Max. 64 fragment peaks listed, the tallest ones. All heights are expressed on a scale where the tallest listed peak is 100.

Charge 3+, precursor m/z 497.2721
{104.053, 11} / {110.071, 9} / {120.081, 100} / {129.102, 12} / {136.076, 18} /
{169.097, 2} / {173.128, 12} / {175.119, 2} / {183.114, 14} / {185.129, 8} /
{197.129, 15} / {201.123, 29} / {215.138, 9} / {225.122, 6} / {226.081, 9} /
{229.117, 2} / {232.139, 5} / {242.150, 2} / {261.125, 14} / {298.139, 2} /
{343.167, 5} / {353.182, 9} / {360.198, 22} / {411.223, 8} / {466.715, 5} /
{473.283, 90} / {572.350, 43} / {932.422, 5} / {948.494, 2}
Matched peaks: 175.119 [y(1)] | 232.139 [y(2)] | 360.198 [y(3)] | 473.283 [y(4)] | 572.350 [y(5)] | 948.494 [y(8)] | 229.117 [b(2)] | 343.167 [y(3)-NH3] | 298.139 [b(3)-H2O] | 411.223 [b(4)-H2O] | 201.123 [a(2)] | 242.150 [internal LQ] | 120.081 [immonium F]
Likeliest peptide: EVSIIDNFVLQGR [high, 99%]
Modified residues: none; Precursor error: +0.6 ppm; Share of listed intensity explained: 67%; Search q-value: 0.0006; Source protein: LolC (lolC, Q88KY5); Taxon: Pseudomonas putida; Neutral mass: 1488.794 Da; Stretches of unproven order: E1-V2, S3-I5, D6-F8

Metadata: Biological source: Pseudomonas putida KT2440. Experimental condition: strain: PaW85 (KT2440 isogenic); material: whole cells; genotype: truA deletion; medium: M9 glucose + casamino acids; time: mid-log phase. Protein cleavage by trypsin. The peptides were measured on LTQ Orbitrap XL.